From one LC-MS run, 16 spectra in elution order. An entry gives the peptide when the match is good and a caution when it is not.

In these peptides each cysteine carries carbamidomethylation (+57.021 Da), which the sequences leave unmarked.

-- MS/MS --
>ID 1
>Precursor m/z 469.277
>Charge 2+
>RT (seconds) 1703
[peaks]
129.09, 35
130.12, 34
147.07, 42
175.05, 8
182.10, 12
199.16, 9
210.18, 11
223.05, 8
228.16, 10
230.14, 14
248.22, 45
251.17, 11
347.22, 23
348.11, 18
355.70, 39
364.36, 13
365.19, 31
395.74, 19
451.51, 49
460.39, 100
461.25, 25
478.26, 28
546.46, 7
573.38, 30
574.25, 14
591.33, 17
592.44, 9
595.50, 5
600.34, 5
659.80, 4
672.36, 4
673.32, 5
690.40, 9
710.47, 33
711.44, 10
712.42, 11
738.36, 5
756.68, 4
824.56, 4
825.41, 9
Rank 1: (ac)-ANHIIVTK
How sure: strong
Matched peaks: 129.09 y1-H2O | 147.07 y1 | 210.18 b2-H2O | 228.16 b2 | 230.14 y2-H2O | 248.22 y2 | 347.22 y3 | 355.70 y6^2+ | 365.19 b3 | 478.26 b4 | 573.38 y5 or b5-H2O | 591.33 b5 | 672.36 b6-H2O | 673.32 b6-NH3 | 690.40 b6 | 710.47 y6 | 711.44 y6 isotope | 824.56 y7

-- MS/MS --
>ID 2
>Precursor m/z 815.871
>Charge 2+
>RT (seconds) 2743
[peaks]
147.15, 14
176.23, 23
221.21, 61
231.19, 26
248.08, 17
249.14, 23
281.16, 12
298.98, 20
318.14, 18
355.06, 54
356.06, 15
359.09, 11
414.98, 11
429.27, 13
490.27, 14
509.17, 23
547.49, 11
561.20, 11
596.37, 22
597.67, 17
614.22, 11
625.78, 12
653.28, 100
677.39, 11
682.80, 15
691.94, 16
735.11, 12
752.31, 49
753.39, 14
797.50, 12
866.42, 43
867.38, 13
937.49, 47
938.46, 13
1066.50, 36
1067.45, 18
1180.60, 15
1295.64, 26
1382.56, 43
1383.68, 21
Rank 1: FTSN(deam)NEANVGSFNTK
How sure: strong
Matched peaks: 147.15 y1 | 221.21 a2 | 231.19 b2-H2O or y2-NH3 | 248.08 y2 | 249.14 b2 | 318.14 b3-H2O | 509.17 y4 | 596.37 y5 | 653.28 y6 | 682.80 y13-H2O^2+ | 691.94 y13^2+ | 752.31 y7 | 753.39 y7 isotope | 866.42 y8 | 867.38 y8 isotope | 937.49 y9 | 938.46 y9 isotope | 1066.50 y10 | 1067.45 y10 isotope | 1180.60 y11 | 1295.64 y12 | 1382.56 y13 | 1383.68 y13 isotope

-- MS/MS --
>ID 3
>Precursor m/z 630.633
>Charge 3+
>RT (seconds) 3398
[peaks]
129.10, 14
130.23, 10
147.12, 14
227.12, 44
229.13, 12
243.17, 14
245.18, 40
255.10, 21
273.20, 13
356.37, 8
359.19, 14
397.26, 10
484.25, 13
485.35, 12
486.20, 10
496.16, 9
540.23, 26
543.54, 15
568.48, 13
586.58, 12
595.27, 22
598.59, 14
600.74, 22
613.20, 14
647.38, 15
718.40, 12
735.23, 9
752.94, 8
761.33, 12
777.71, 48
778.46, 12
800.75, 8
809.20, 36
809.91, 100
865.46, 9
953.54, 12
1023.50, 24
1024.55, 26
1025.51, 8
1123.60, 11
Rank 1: (ac)-TEPNM(ox)HVASFAYSHIK
How sure: moderate
Also possible: (ac)-TEP(ox)NMHVASFAYSHIK (very weak)
The fragments leave the site open.
Matched peaks (first sequence): 129.10 y1-H2O | 147.12 y1 | 245.18 a2 | 255.10 b2-H2O | 273.20 b2 | 397.26 y3 | 484.25 b4 or y4 | 540.23 y14^3+ | 613.20 b5-H2O or b11-H2O^2+ | 647.38 y5 | 718.40 y6 | 761.33 y13^2+ | 809.20 y14^2+ | 865.46 y7 | 1023.50 y9

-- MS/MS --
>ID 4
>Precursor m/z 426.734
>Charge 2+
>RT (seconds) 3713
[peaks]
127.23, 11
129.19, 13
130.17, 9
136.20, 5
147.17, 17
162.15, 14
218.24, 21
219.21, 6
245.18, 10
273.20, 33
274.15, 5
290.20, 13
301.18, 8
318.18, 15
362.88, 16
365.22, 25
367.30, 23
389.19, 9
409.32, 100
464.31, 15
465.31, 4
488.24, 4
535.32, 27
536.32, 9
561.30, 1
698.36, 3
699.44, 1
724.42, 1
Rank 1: (+26)-QYAVFAK
How sure: strong
Matched peaks: 127.23 a1 | 129.19 y1-H2O | 136.20 imm. Y | 147.17 y1 | 218.24 y2 | 290.20 a2 | 301.18 b2-NH3 | 318.18 b2 | 365.22 y3 | 389.19 b3 | 464.31 y4 | 465.31 y4 isotope | 488.24 b4 | 535.32 y5 | 536.32 y5 isotope | 698.36 y6 | 699.44 y6 isotope

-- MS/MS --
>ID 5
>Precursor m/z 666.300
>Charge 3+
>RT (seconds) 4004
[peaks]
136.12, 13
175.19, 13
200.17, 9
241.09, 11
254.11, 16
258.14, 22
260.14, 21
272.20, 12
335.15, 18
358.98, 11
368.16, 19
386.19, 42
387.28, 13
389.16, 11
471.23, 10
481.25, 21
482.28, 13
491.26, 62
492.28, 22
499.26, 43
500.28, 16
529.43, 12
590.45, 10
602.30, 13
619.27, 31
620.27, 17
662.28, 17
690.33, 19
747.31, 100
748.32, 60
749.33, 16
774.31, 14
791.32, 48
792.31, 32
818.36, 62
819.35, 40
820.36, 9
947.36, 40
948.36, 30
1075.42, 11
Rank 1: (ac)-TQNIYEMQEAGAQGVCR
How sure: strong
Matched peaks: 136.12 imm. Y | 175.19 y1 | 254.11 b2-H2O | 272.20 b2 | 335.15 y2 | 368.16 b3-H2O | 386.19 b3 | 387.28 b3 isotope | 471.23 a4 | 481.25 b4-H2O | 491.26 y4 | 492.28 y4 isotope | 499.26 b4 | 500.28 b4 isotope | 529.43 y10-H2O^2+ | 590.45 b9^2+ | 602.30 y5-NH3 | 619.27 y5 | 662.28 b5 | 690.33 y6 | 747.31 y7 | 748.32 y7 isotope | 774.31 b6-NH3 | 791.32 b6 | 818.36 y8 | 819.35 y8 isotope | 947.36 y9 | 948.36 y9 isotope | 1075.42 y10

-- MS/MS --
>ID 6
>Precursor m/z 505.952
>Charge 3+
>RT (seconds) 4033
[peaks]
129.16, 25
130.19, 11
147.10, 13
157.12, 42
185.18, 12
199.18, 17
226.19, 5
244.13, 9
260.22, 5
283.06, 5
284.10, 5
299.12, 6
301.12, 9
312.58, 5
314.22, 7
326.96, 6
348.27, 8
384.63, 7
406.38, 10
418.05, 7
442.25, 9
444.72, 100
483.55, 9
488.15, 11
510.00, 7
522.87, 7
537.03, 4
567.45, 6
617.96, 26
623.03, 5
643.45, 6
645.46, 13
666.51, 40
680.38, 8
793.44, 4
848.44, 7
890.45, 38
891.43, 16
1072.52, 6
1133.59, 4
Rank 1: ALPTDKPLAS(fo)AYLK
How sure: strong
Matched peaks: 129.16 y1-H2O | 147.10 y1 | 157.12 a2 | 185.18 b2 | 260.22 y2 | 406.38 y3-NH3 or y11-H2O^3+ | 444.72 y12^3+ | 510.00 y9^2+ | 567.45 y10^2+ | 617.96 y11^2+ | 666.51 y12^2+ | 680.38 y6 | 793.44 y7 | 890.45 y8 | 891.43 y8 isotope | 1133.59 y10

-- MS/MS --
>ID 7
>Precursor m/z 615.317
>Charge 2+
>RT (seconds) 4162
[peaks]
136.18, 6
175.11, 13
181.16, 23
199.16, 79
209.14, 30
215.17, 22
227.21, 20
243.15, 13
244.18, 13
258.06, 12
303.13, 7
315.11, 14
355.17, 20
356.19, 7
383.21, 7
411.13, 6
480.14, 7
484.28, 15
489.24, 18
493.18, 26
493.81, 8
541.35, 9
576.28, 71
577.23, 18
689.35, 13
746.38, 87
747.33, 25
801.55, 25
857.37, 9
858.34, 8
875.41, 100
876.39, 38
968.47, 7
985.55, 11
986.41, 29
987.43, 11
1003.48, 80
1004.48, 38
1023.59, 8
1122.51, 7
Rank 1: (ac)-ALQEGISWQR
How sure: strong
Matched peaks: 175.11 y1 | 199.16 a2 | 209.14 b2-H2O | 227.21 b2 | 303.13 y2 | 355.17 b3 | 484.28 b4 | 489.24 y3 | 493.18 y8-H2O^2+ | 541.35 b5 | 576.28 y4 | 577.23 y4 isotope | 689.35 y5 | 746.38 y6 | 747.33 y6 isotope | 857.37 y7-H2O | 875.41 y7 | 876.39 y7 isotope | 985.55 y8-H2O | 986.41 y8-NH3 | 987.43 y8-NH3 isotope | 1003.48 y8 | 1004.48 y8 isotope

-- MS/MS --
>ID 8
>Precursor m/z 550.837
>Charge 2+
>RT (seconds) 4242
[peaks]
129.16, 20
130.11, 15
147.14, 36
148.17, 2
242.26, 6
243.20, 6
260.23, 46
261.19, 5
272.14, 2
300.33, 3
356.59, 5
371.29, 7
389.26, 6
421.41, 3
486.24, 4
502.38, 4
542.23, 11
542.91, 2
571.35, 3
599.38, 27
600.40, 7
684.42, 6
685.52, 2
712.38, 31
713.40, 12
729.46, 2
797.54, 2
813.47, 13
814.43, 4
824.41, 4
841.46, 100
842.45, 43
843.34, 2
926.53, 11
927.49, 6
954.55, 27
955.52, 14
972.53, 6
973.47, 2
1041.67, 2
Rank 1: KDKEVLQLK
How sure: strong
Matched peaks: 129.16 y1-H2O | 147.14 y1 | 243.20 y2-NH3 | 260.23 y2 | 371.29 y3-NH3 | 712.38 y6-NH3 | 729.46 y6 | 813.47 a7 | 824.41 b7-NH3 | 841.46 b7 | 842.45 b7 isotope | 926.53 a8 | 954.55 b8 | 972.53 y8 | 973.47 y8 isotope

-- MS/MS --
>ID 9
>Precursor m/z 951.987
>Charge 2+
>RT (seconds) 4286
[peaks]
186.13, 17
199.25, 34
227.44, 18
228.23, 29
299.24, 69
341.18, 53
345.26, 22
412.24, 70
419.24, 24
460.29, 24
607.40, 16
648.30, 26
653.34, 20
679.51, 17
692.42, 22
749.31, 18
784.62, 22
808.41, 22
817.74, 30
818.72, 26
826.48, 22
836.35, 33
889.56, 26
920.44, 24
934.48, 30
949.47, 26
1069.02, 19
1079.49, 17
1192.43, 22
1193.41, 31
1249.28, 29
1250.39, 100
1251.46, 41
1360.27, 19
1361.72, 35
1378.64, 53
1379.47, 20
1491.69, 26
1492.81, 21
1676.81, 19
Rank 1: ILNALQGN(deam)EISTSTDPTK
How sure: strong
Matched peaks: 199.25 a2 | 341.18 b3 | 345.26 y3 | 412.24 b4 | 460.29 y4 | 648.30 y6 | 653.34 b6 | 692.42 b7-H2O | 749.31 y7 | 808.41 b8-NH3 | 836.35 y8 | 949.47 y9 | 1193.41 y11 | 1250.39 y12 | 1251.46 y12 isotope | 1378.64 y13 | 1379.47 y13 isotope | 1491.69 y14 | 1492.81 y14 isotope | 1676.81 y16

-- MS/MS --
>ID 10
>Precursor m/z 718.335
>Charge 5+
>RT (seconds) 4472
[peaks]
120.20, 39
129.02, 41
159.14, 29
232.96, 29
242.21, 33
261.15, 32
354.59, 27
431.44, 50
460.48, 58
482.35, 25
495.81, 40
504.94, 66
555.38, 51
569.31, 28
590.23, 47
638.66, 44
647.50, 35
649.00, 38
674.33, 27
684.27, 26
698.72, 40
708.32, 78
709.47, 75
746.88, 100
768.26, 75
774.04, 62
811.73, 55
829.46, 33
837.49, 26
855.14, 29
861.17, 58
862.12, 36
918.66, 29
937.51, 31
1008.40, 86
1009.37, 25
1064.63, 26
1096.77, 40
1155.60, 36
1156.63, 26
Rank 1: ETSTEDGSSAALKHLEYVLEEISCYPENTDAK as its M+1 isotope
How sure: very weak
Matched peaks: 129.02 y1-H2O | 937.51 y8 | 1155.60 y19^2+

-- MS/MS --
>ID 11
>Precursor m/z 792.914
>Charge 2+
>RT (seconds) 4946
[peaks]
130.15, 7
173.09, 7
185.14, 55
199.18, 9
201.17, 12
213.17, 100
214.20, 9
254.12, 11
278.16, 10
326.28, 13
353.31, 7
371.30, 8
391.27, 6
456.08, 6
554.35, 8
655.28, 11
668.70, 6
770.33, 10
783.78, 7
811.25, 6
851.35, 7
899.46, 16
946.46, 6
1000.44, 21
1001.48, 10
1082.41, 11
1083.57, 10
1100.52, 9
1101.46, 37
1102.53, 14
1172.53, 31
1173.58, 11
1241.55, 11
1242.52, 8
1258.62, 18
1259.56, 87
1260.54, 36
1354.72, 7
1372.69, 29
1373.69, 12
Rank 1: VLISATTEN(deam)TYLMK
How sure: very strong
Matched peaks: 130.15 y1-NH3 | 185.14 a2 | 213.17 b2 | 278.16 y2 | 326.28 b3 | 391.27 y3 | 554.35 y4 | 655.28 y5 | 770.33 y6 | 783.78 p-H2O^2+ | 899.46 y7 | 1000.44 y8 | 1001.48 y8 isotope | 1101.46 y9 | 1102.53 y9 isotope | 1172.53 y10 | 1173.58 y10 isotope | 1241.55 y11-H2O | 1259.56 y11 | 1260.54 y11 isotope | 1354.72 y12-H2O | 1372.69 y12 | 1373.69 y12 isotope

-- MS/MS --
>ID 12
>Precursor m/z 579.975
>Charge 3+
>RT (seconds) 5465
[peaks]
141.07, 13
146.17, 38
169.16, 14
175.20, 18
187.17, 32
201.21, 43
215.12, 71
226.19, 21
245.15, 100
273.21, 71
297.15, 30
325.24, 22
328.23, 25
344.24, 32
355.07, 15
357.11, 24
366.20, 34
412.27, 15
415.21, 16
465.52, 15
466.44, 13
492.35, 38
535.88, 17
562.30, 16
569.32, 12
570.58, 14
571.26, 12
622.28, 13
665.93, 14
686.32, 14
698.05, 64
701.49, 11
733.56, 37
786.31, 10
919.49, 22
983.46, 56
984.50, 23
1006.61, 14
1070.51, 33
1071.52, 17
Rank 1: (+26)-VFAPAGVSPTVM(ox)NLHR
How sure: very weak
Also possible: (+26)-VFAPAGVSPTVMNLH(ox)R (very weak)
The fragments leave the site open.
Matched peaks (first sequence): 175.20 y1 | 245.15 a2 | 273.21 b2 | 344.24 b3 | 492.35 y8^2+ | 535.88 y9^2+ | 569.32 b6 | 686.32 y5 | 698.05 y13^2+ | 733.56 y14^2+ | 983.46 y8 | 984.50 y8 isotope | 1070.51 y9 | 1071.52 y9 isotope

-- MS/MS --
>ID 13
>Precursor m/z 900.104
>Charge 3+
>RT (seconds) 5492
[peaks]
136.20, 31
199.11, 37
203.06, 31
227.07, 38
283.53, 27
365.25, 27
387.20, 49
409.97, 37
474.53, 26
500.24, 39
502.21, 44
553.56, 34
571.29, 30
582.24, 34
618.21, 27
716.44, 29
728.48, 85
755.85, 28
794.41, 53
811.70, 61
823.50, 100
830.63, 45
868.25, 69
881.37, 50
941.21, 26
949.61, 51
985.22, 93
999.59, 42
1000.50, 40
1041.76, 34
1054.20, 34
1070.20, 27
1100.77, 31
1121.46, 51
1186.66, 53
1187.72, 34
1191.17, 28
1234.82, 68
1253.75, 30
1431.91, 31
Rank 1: ETPECLAYFGVS(fo)ESTGLTPEQVKK
How sure: moderate
Also possible: ETPECLAYFGVSES(fo)TGLTPEQVKK (very weak)
The fragments leave the site open.
Matched peaks (first sequence): 136.20 imm. Y | 203.06 a2 | 502.21 y4 | 716.44 y13^2+ | 728.48 y6 | 794.41 y15^2+ | 823.50 y22^3+ | 868.25 y16^2+ | 949.61 y17^2+ | 985.22 y18^2+ | 999.59 y9 | 1041.76 y19^2+ | 1100.77 y10 | 1121.46 y20^2+ | 1234.82 y22^2+ | 1431.91 y13

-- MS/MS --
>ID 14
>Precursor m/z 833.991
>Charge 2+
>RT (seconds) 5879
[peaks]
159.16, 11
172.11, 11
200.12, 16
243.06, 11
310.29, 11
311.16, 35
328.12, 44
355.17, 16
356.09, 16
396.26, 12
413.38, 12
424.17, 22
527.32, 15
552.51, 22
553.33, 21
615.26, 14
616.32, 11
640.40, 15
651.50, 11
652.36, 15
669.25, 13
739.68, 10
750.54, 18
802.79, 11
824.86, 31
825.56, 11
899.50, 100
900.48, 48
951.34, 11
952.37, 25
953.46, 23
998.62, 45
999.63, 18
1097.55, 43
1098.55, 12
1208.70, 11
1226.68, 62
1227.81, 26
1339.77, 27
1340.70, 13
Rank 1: none found

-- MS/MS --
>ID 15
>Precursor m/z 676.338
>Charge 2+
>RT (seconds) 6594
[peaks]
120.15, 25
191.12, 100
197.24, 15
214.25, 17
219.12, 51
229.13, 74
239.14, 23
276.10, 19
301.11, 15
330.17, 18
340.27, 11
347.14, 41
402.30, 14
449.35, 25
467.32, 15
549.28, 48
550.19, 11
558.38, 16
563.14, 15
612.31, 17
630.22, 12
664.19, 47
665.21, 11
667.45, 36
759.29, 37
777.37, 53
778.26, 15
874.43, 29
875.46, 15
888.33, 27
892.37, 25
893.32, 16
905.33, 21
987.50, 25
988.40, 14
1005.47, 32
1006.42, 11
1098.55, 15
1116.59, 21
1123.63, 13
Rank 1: AFQLDFYHTPL
How sure: very strong
Matched peaks: 120.15 imm. F | 191.12 a2 | 219.12 b2 | 229.13 y2 | 330.17 y3 | 347.14 b3 | 467.32 y4 | 612.31 y5-H2O | 630.22 y5 | 667.45 p-H2O^2+ | 777.37 y6 | 778.26 y6 isotope | 874.43 y7-H2O | 875.46 y7-H2O isotope | 892.37 y7 | 893.32 y7 isotope | 987.50 y8-H2O | 988.40 y8-H2O isotope | 1005.47 y8 | 1006.42 y8 isotope | 1116.59 y9-NH3 | 1123.63 b9

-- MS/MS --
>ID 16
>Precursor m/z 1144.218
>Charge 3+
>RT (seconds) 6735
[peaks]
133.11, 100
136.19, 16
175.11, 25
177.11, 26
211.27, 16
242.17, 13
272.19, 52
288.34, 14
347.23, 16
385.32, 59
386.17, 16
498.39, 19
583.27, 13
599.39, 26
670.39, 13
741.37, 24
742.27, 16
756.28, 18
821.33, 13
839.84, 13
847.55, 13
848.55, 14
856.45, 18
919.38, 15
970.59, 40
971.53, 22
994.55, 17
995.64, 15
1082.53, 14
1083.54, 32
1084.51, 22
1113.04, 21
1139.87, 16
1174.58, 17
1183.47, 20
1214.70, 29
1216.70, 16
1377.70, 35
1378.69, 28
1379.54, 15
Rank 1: AFHM(ox)DYYHTPLMIGAAGSAYMINDAATILPR as its M+3 isotope
How sure: weak
Also possible: AFHMDYYHTPLM(ox)IGAAGSAYMINDAATILPR as its M+3 isotope (very weak)
The fragments leave the site open.
Matched peaks (first sequence): 136.19 imm. Y | 175.11 y1 | 272.19 y2 | 385.32 y3 | 386.17 y3 isotope | 498.39 y4 | 599.39 y5 | 670.39 y6 | 741.37 y7 | 847.55 b14^2+ | 856.45 y8 | 970.59 y9 | 971.53 y9 isotope | 1083.54 y10 | 1084.51 y10 isotope | 1174.58 y23^2+ | 1214.70 y11 | 1377.70 y12 | 1378.69 y12 isotope

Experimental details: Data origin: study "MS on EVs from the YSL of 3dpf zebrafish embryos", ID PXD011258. The sample is from Danio rerio. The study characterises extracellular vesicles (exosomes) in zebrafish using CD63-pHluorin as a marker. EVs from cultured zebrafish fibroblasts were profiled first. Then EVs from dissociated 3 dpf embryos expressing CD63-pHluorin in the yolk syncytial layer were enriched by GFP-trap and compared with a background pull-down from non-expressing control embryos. Embryos dissociated with collagenase I; exosomes isolated from supernatant by ultracentrifugation; GFP-trap enrichment; nanoLC C18 100 min gradient on Orbitrap Fusion, HCD with ion trap MS2. The protease here was trypsin. The instrument in this experiment was LTQ Orbitrap; ions were fragmented by HCD. Fragment tolerance: 0.5 m/z.